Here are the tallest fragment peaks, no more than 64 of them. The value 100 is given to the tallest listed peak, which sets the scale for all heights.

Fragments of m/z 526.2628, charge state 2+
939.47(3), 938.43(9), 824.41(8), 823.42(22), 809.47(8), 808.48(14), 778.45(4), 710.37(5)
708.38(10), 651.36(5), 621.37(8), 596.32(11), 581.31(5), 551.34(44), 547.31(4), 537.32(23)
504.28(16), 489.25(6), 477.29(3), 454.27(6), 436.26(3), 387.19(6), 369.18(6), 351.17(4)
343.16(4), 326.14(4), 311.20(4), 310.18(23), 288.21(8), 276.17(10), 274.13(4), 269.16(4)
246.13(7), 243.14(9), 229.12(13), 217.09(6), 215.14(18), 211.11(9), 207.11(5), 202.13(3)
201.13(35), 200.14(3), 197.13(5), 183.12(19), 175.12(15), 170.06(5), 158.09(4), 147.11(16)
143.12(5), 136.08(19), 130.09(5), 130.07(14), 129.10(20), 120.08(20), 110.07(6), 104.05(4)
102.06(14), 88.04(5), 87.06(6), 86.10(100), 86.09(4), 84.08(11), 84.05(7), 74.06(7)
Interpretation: EVDGFSELR
How sure: 90%
Close rivals: none in contention
Mods: none
Elemental formula: C45H70N12O17
Share of listed intensity explained: 36%
Bonds covered: 6 of 8
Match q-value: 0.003
Protein match: Poly [ADP-ribose] polymerase 1 (PARP1, P09874)
Location: 70-78
Taxon: Homo sapiens
Observed mass: 1050.511 Da
Termini: one end was not made by the enzyme
Fragment matches:
- y1, 175.12
- y2, 288.21
- y4, 504.28
- y5, 651.36
- y6, 708.38
- b2, 229.12
- y1-NH3, 158.09
- b3-H2O, 326.14
- a1, 102.06
- a2, 201.13
- Imm-E-H2O, 84.05
- Imm-L/I, 86.10
- Imm-D, 88.04
- Imm-F, 120.08

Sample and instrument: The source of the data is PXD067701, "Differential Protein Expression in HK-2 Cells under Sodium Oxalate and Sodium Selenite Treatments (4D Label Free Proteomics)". The sample is from Homo sapiens. Recorded for this sample: strain: HK-2; material: cells. The proteins underwent trypsin digestion. Instrument used: Q Exactive. Fragmentation used: HCD.